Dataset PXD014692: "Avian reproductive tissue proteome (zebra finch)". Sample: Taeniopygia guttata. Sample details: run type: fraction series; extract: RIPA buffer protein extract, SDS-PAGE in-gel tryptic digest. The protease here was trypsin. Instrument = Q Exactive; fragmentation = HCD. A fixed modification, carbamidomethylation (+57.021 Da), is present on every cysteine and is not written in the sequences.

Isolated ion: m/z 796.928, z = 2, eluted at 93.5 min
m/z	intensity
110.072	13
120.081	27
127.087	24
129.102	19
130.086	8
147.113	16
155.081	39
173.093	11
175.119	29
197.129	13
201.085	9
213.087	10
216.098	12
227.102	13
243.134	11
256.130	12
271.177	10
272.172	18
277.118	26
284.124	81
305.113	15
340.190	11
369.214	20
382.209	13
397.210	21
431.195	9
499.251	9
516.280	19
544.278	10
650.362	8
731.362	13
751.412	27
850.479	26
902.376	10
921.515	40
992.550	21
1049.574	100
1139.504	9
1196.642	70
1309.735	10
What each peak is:
ion	m/z
y1	175.119
y2	272.172
y5	650.362
y6	751.412
y7	850.479
y8	921.515
y9	992.550
y10	1049.574
y11	1196.642
y12	1309.735
b2	155.081
b3	284.124
b4	397.210
b5	544.278
y10-H2O++	516.280
a2	127.087
a3	256.130
a4	369.214
internal PE	227.102
internal EL	243.134
imm. F	120.081
Sequence: GPELFGAAVTYSKPR
Reliability: secure
PTMs: none
Chemical formula: C73H113N19O21
Backbone bonds with an ion: 11 of 14
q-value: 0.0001
Observed mass: 1591.841 Da